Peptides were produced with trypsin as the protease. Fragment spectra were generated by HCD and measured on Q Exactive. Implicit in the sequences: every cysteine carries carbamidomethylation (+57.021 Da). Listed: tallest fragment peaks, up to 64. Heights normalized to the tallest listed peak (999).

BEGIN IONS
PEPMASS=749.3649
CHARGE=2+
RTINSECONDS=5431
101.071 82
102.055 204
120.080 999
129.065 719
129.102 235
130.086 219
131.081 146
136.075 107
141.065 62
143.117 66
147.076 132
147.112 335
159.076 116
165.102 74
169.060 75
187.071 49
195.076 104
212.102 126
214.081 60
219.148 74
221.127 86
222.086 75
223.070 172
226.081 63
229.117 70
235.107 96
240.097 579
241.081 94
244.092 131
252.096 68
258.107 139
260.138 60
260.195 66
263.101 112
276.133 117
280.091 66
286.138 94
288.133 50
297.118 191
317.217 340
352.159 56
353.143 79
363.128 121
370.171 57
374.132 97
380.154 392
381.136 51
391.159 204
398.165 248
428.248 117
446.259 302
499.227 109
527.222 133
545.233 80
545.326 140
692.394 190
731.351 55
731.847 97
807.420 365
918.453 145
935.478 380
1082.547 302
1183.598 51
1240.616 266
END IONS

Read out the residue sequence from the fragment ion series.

The precursor's neutral mass is 1496.715 Da, given m/z 749.3649 and charge 2+.

The y series is read from the C-terminus and starts from water plus a proton (19.018):
y1 147.112: +128.094 = K
y2 260.195: +113.083 = L/I
y3 317.217: +57.022 = G
y4 446.259: +129.042 = E
y5 545.326: +99.067 = V
y6 692.394: +147.068 = F
y7 807.420: +115.026 = D
y8 935.478: +128.058 = Q
y9 1082.547: +147.069 = F
y10 1183.598: +101.051 = T
y11 1240.616: +57.018 = G
What is left from the last y ion to MH+: 257.11 = possibly A + W, or E + Q

So far the sequence reads [257.11 Da]GTFQDFVEGLK, with masses in place of the unread parts. L stands for leucine or isoleucine, which have the same mass.

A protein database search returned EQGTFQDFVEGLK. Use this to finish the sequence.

257.11: EQ, 257.101 by calculation
The whole peptide comes to 1496.715 Da, against 1496.715 measured.

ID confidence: 99%
Peak assignments: Q immonium (101.071); a1 (102.055); F immonium (120.080); y1-H2O (129.102); y1-NH3 (130.086); internal GT-CO (131.081); internal GT-H2O (141.065); y1 (147.112); internal GT (159.076); internal EG-H2O (169.060); internal EG (187.071); internal VE (229.117); internal DF-CO (235.107); b2-H2O (240.097); b2-NH3 (241.081); internal QD (244.092); b2 (258.107); y2 (260.195); internal DF (263.101); internal FQ (276.133); internal VEG (286.138); b3-H2O (297.118); y3 (317.217); internal FQD (391.159); b4-H2O (398.165); y4-H2O (428.248); y4 (446.259); b5-H2O (545.233); y5 (545.326); y6 (692.394); y7 (807.420); y8-NH3 (918.453); y8 (935.478); y9 (1082.547); y10 (1183.598); y11 (1240.616)